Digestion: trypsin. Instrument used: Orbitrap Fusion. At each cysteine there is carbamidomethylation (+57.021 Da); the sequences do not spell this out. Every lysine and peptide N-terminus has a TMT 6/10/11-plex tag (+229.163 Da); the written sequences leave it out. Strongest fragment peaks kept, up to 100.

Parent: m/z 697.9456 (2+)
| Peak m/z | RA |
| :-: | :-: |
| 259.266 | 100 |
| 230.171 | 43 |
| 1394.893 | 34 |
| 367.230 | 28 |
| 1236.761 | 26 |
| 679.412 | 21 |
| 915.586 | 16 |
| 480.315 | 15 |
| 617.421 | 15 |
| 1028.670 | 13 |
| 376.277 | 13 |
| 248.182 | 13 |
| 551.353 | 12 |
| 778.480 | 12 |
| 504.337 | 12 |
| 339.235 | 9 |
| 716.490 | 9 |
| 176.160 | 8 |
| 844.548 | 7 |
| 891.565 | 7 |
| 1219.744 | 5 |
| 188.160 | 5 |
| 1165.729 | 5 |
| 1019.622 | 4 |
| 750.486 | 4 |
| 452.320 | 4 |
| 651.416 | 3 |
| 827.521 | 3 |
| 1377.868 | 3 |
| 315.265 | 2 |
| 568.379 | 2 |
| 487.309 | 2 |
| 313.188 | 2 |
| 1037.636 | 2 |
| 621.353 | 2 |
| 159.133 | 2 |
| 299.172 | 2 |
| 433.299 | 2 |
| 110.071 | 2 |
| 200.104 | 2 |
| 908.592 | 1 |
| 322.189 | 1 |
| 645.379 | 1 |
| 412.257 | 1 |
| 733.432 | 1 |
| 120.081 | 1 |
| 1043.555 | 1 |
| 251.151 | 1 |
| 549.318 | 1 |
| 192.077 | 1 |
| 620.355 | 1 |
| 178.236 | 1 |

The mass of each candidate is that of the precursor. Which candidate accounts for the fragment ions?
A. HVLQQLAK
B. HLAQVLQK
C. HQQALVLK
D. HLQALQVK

B; HLAQVLQK. Count of matched b and y ions: 4 for A, 14 for B, 4 for C and 8 for D.

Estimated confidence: 0.99
Labelled peaks:
* 110.071 = immonium H
* 200.104 = int(AQ)
* 230.171 = whole tag
* 299.172 = int(AQV)
* 313.188 = int(LAQ)
* 339.235 = a(1)+
* 367.230 = b(1)+
* 376.277 = y(1)+
* 412.257 = int(LAQV)
* 452.320 = a(2)+
* 480.315 = b(2)+
* 487.309 = y(2)-NH3+
* 504.337 = y(2)+
* 551.353 = b(3)+
* 617.421 = y(3)+
* 651.416 = a(4)+
* 679.412 = b(4)+
* 716.490 = y(4)+
* 750.486 = a(5)+
* 778.480 = b(5)+
* 827.521 = y(5)-NH3+
* 844.548 = y(5)+
* 891.565 = b(6)+
* 915.586 = y(6)+
* 1019.622 = b(7)+
* 1028.670 = y(7)+
* 1394.893 = precursor+